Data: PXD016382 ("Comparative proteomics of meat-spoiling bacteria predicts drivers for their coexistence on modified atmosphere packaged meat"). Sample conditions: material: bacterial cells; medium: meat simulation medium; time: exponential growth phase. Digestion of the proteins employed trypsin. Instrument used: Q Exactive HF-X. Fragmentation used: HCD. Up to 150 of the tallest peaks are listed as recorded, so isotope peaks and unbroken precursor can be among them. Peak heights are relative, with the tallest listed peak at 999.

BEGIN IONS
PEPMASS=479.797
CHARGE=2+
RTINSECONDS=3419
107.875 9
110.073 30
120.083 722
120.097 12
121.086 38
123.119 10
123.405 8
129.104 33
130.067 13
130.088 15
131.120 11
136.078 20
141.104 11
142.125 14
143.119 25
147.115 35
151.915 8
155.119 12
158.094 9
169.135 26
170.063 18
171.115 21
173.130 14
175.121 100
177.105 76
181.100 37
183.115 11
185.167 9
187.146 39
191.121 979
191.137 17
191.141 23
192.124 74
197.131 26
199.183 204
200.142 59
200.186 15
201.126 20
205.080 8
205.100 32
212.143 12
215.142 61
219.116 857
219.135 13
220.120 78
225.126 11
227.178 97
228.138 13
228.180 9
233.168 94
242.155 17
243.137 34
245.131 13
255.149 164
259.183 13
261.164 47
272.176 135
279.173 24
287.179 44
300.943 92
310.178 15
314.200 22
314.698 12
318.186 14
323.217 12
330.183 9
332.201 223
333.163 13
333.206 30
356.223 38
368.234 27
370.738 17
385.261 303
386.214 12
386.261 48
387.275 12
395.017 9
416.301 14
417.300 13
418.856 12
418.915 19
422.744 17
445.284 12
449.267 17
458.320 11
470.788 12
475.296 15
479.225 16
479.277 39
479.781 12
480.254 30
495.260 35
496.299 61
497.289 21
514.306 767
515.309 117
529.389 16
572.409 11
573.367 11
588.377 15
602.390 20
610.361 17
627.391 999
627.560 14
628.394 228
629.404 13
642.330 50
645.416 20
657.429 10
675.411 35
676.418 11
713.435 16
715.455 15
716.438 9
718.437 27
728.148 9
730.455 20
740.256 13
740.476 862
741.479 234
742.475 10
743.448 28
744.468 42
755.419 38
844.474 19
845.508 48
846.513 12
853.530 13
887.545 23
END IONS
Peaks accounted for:
175.121  y1
272.176  y2
385.261  y3
514.306  y4
627.391  y5
314.200  y5^2+
740.476  y6
370.738  y6^2+
887.545  y7
219.116  b2
332.201  b3
445.284  b4
158.094  y1-NH3
255.149  y2-NH3
368.234  y3-NH3
496.299  y4-H2O
610.361  y5-NH3
191.121  a2
470.788  precursor-H2O^2+
199.183  LL-CO internal
215.142  LE-CO internal
225.126  LE-H2O internal
227.178  LL internal
233.168  FL-CO internal
243.137  LE internal
261.164  FL internal
356.223  LLE internal
120.083  imm(F)
121.086  imm(F) isotope
192.124  a2 isotope
200.186  LL-CO internal isotope
220.120  b2 isotope
228.180  LL internal isotope
314.698  y5^2+ isotope
333.206  b3 isotope
386.261  y3 isotope
515.309  y4 isotope
628.394  y5 isotope
741.479  y6 isotope
742.475  y6 2nd isotope
Ranking:
#1 AFLLELPR (firm, 99%)
Modified residues: none
Formula: C46H75N11O11
Organism: Brochothrix thermosphacta
Observed mass: 957.579 Da
Residues the ladder does not order: none